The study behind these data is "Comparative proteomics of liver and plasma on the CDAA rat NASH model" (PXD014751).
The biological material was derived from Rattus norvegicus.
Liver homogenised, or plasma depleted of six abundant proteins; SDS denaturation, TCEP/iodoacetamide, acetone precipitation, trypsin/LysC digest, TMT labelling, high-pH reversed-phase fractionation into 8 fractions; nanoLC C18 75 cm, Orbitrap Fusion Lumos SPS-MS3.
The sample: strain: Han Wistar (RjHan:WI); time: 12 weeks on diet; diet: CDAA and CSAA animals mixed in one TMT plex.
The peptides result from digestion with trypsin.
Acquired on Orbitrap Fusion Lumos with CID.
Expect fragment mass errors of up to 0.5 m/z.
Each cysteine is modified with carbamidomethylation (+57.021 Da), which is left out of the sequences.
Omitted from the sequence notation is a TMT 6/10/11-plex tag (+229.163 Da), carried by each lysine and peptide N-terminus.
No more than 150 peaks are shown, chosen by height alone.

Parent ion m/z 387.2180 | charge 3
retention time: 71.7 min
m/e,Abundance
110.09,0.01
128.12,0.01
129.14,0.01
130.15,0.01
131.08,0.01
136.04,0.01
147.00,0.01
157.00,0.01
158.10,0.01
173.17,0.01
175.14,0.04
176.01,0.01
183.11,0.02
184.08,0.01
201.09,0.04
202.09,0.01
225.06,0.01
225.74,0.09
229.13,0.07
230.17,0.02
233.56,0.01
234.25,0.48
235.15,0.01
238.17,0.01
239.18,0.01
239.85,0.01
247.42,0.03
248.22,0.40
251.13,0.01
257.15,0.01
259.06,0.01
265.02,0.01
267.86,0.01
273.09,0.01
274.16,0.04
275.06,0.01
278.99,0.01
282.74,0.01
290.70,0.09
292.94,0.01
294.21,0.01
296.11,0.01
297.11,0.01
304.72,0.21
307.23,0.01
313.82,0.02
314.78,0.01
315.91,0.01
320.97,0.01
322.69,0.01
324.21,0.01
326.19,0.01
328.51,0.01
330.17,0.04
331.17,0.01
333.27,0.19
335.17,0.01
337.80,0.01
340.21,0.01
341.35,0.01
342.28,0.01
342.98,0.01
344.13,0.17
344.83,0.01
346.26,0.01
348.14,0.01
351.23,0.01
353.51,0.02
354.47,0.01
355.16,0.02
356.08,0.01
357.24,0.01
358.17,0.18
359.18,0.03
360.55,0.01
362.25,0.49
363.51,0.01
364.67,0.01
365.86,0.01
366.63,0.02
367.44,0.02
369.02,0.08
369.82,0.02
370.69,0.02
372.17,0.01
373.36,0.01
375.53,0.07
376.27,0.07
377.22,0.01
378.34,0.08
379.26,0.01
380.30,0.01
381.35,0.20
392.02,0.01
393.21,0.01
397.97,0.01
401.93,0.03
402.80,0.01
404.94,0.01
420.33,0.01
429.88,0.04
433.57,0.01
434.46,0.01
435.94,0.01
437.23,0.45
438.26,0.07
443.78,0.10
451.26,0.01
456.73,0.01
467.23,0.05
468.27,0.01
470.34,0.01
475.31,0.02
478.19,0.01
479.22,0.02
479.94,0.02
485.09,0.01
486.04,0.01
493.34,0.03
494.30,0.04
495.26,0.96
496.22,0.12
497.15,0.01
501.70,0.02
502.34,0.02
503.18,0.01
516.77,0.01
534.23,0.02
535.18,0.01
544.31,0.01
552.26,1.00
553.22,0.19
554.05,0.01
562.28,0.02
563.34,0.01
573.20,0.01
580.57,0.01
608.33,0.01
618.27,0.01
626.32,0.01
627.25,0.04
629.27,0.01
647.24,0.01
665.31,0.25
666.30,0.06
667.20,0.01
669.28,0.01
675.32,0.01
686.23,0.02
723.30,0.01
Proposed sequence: QHLDYVR, near certain
Mods: only the fixed ones
Formula: C49[13C]4H83N14[15N]O14
Calculated monoisotopic mass: 1158.6348 Da
Precursor error: -2.3 ppm
Explained intensity: 68%
Cleavages seen: 6 of 6
From protein: trans-L-3-hydroxyproline dehydratase (L3hypdh, A6HC29)
Protein positions: 56-62
Organism: Rattus norvegicus
Marked peaks: {"552.26": "y4+", "495.26": "b2+", "362.25": "b4++", "437.23": "y3+", "248.22": "b2++", "665.31": "y5+", "304.72": "b3++", "381.35": "prec-H2O+++", "553.22": "y4+ 13C", "333.27": "y5++", "358.17": "b1+", "496.22": "b2+ 13C", "443.78": "b5++", "438.26": "y3+ 13C", "666.30": "y5+ 13C", "467.23": "a2+", "175.14": "y1+", "274.16": "y2+", "330.17": "a1+", "401.93": "y6++", "359.18": "b1+ 13C", "493.34": "b6++"}